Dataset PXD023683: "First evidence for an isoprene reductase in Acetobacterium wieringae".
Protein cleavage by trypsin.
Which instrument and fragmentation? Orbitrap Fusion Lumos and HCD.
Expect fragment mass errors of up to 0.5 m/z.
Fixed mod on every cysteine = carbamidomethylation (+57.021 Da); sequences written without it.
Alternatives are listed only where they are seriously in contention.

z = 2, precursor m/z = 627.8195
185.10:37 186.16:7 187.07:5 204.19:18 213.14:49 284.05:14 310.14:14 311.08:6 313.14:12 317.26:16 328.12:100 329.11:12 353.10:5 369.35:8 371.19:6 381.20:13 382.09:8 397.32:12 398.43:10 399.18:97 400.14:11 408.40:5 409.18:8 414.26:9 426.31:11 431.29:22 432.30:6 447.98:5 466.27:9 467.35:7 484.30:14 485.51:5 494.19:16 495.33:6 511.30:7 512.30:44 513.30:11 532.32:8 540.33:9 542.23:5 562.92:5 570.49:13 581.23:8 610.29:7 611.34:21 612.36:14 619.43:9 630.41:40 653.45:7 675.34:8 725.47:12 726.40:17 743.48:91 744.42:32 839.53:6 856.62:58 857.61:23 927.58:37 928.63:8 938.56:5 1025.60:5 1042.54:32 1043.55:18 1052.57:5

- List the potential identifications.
  DPDALNPTNLGK
ID confidence: 0.99

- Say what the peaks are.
  185.10 (a2) | 204.19 (y2) | 213.14 (b2) | 310.14 (b3-H2O) | 317.26 (y3) | 328.12 (b3) | 371.19 (a4) | 381.20 (b4-H2O) | 399.18 (b4) | 400.14 (b4 13C) | 414.26 (y4-NH3) | 431.29 (y4) | 432.30 (y4 13C) | 484.30 (a5) | 494.19 (b5-H2O) | 495.33 (b5-H2O 13C) | 512.30 (b5) | 513.30 (b5 13C) | 532.32 (y5) | 570.49 (y11(2+)) | 725.47 (y7-H2O) | 726.40 (y7-NH3) | 743.48 (y7) | 744.42 (y7 13C) | 839.53 (y8-NH3) | 856.62 (y8) | 857.61 (y8 13C) | 927.58 (y9) | 928.63 (y9 13C) | 938.56 (b9) | 1025.60 (y10-NH3) | 1042.54 (y10) | 1043.55 (y10 13C)

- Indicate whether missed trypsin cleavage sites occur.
  Missed sites: 0.

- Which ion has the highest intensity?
  m/z 328.12 is due to b3, that is, the first 3 residues (DPD), charge 1+.

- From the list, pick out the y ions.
  y2, y3, y4, y5, y7, y8, y9, y10 and y11.

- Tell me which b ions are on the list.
  b2, b3, b4, b5 and b9.